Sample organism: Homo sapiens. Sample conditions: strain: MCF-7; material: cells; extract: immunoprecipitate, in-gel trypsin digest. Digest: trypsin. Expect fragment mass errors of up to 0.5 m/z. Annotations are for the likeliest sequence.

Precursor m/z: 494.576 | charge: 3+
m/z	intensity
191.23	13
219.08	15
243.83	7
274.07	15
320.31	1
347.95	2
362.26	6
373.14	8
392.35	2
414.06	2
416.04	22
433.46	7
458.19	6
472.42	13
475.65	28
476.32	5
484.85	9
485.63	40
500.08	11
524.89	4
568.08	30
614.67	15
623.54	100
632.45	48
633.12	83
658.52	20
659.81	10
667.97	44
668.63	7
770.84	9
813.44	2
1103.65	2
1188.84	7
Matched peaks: 392.35: y4, 813.44: y8, 475.65: y9++, 568.08: y11++, 632.45: y12++, 667.97: y13++, 219.08: b2, 347.95: b3, 668.63: b13++, 623.54: y12-H2O++, 416.04: y12-H2O+++, 191.23: a2, 320.31: a3
Assignment: FAESPHHVGQSGTK
How sure: very high, 99%
Mods: none
Formula: C64H96N20O21
Cleavages seen: 7 of 13
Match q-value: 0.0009
Observed mass: 1480.706 Da
Stretches of unproven order: S4-P5, H7-Q10, S11-T13